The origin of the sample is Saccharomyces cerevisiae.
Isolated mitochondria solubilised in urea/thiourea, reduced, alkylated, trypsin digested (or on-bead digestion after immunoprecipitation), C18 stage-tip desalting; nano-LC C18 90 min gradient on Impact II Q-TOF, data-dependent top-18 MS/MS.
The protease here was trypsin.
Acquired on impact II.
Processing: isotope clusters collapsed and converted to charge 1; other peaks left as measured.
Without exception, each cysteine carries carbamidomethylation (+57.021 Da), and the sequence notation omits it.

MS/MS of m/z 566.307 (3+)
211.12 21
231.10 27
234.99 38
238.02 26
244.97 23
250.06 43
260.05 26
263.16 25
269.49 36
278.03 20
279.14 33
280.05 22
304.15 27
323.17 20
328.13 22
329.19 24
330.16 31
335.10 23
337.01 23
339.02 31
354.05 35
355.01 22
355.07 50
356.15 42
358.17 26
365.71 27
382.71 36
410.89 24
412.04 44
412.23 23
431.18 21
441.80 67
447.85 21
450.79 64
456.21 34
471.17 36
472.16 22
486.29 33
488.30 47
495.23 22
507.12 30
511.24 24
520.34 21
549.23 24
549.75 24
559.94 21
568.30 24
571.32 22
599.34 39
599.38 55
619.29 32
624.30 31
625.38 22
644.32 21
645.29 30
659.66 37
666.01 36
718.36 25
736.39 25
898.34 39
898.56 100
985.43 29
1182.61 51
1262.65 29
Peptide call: SLSQVPEDEILPELK [90%]
Elemental formula: C75H125N17O27; Cleavages seen: 4 of 14; From protein: Small ribosomal subunit protein uS2m (MRP4, P32902); Residues: 60-74; Organism: Saccharomyces cerevisiae
Peak labels:
| m/z | ion |
|---|---|
| 486.29 | y4 |
| 599.38 | y5 |
| 985.43 | b9 |
| 1182.61 | y10 |